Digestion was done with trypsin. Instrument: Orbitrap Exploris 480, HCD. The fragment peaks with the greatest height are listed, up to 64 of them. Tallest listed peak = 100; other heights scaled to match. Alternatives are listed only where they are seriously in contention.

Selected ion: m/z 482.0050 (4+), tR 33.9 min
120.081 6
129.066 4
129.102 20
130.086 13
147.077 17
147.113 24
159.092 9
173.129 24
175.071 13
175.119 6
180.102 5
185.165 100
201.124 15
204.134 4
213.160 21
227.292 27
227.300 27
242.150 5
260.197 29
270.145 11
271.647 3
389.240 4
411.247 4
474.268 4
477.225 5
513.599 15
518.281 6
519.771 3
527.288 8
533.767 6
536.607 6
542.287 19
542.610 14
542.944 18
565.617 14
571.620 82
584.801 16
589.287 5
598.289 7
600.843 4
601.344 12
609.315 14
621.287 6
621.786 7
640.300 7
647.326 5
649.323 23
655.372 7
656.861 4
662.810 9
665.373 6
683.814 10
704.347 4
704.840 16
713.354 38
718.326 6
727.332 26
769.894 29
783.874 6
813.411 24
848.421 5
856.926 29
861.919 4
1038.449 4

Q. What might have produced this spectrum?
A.
1. VISSLQEDRHLEEELK 0.99

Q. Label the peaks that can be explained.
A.
- 129.102: y1-H2O
- 130.086: y1-NH3
- 147.077: int SS-CO
- 147.113: y1
- 173.129: int IS-CO
- 175.071: int SS
- 185.165: a2
- 201.124: int IS
- 213.160: b2
- 242.150: int LQ
- 260.197: y2
- 389.240: y3
- 513.599: y12(3+)
- 518.281: y4
- 527.288: y8(2+)
- 542.610: y13(3+)
- 542.944: y13(3+)+i
- 571.620: y14(3+)
- 584.801: y9(2+)
- 609.315: y15(3+)
- 647.326: y5
- 649.323: y10(2+)
- 704.347: y11-H2O(2+)
- 704.840: y11-NH3(2+)
- 713.354: y11(2+)
- 769.894: y12(2+)
- 813.411: y13(2+)
- 848.421: y14-NH3(2+)
- 856.926: y14(2+)

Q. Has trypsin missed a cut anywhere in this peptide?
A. 1 missed: after R9.

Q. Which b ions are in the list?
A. b2.

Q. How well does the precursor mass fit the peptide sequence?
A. +0.4 ppm, based on a calculated m/z of 482.0048.

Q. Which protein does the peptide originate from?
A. High affinity immunoglobulin gamma Fc receptor I (FCGR1A, P12314), residues 337 to 352; it is shared, with other genes numbering 1.